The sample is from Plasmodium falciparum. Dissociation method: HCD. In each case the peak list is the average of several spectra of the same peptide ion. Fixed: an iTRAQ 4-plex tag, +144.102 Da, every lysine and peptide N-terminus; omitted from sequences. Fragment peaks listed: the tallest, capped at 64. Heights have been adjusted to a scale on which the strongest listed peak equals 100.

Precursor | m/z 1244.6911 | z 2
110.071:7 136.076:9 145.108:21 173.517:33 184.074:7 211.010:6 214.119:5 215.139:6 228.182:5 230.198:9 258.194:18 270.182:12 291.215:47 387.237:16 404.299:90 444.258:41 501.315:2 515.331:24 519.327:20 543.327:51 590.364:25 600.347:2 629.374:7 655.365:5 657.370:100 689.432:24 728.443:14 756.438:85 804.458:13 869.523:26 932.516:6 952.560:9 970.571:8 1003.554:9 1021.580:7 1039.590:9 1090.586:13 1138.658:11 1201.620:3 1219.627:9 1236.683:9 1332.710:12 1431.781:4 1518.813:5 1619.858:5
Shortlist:
- IEGVNVLTSVIESAQDVADLK - 0.99
Modified residues: only the fixed ones
Elemental formula: C103[13C]6H186N26[15N]2O37
Calculated monoisotopic mass: 2487.3676 Da
Explained intensity: 88%
Bonds covered: 20 of 20
Protein's organism: Plasmodium falciparum
Residues the ladder does not order: none
Fragment annotation: whole tag 145.108 | int(VN) 214.119 | int(LT) 215.139 | a1 230.198 | b1 258.194 | y1 291.215 | b2 387.237 | y2 404.299 | b3 444.258 | y3-H2O 501.315 | a4 515.331 | y3 519.327 | b4 543.327 | y4 590.364 | a5 629.374 | b5 657.370 | y5 689.432 | a6 728.443 | b6 756.438 | y6 804.458 | b7 869.523 | y7 932.516 | b8-H2O 952.560 | b8 970.571 | y8 1003.554 | b9-H2O 1039.590 | y9 1090.586 | b10-H2O 1138.658 | y10-H2O 1201.620 | y10 1219.627 | y11 1332.710 | y12 1431.781 | y13 1518.813 | y14 1619.858